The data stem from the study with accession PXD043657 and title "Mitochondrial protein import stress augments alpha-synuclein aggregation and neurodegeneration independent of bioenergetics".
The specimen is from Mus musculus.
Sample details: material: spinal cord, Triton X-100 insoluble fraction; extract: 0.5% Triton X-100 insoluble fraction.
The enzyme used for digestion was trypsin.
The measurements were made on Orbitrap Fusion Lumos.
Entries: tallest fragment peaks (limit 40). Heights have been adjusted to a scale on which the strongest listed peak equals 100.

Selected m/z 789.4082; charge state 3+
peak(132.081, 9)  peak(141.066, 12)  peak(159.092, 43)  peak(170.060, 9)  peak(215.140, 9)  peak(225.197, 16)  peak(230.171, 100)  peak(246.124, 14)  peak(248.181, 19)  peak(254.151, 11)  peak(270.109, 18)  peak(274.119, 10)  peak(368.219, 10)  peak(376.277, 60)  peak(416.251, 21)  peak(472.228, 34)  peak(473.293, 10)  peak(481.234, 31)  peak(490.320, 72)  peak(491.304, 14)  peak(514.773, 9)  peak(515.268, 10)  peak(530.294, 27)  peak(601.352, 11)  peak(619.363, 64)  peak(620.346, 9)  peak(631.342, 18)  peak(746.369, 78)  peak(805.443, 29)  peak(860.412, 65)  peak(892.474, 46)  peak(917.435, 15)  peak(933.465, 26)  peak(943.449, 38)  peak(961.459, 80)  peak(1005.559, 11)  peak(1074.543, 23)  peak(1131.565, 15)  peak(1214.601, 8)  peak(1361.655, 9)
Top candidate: [TMT6plex]-WNTDNTLGTEISWENK[TMT6plex], probability 99%
Modifications: a TMT 6/10/11-plex tag on the N-terminus and a TMT 6/10/11-plex tag on K16
Elemental formula: C99[13C]8H162N24[15N]2O34
Matched intensity: 80%
Bonds covered: 14 of 15
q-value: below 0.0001
Interpreted peaks:
peak(132.081, 9)[unassigned]  peak(141.066, 12)[unassigned]  peak(159.092, 43)[imm W]  peak(170.060, 9)[unassigned]  peak(215.140, 9)[internal TL]  peak(225.197, 16)[unassigned]  peak(230.171, 100)[intact tag]  peak(246.124, 14)[internal SW-CO]  peak(248.181, 19)[unassigned]  peak(254.151, 11)[unassigned]  peak(270.109, 18)[unassigned]  peak(274.119, 10)[internal SW]  peak(368.219, 10)[unassigned]  peak(376.277, 60)[y(1)]  peak(416.251, 21)[b(1)]  peak(472.228, 34)[unassigned]  peak(473.293, 10)[y(2)-NH3]  peak(481.234, 31)[unassigned]  peak(490.320, 72)[y(2)]  peak(491.304, 14)[unassigned]  peak(514.773, 9)[unassigned]  peak(515.268, 10)[unassigned]  peak(530.294, 27)[b(2)]  peak(601.352, 11)[y(3)-H2O]  peak(619.363, 64)[y(3)]  peak(620.346, 9)[unassigned]  peak(631.342, 18)[b(3)]  peak(746.369, 78)[b(4)]  peak(805.443, 29)[y(4)]  peak(860.412, 65)[b(5)]  peak(892.474, 46)[y(5)]  peak(917.435, 15)[unassigned]  peak(933.465, 26)[a(6)]  peak(943.449, 38)[b(6)-H2O]  peak(961.459, 80)[b(6)]  peak(1005.559, 11)[y(6)]  peak(1074.543, 23)[b(7)]  peak(1131.565, 15)[b(8)]  peak(1214.601, 8)[b(9)-H2O]  peak(1361.655, 9)[b(10)]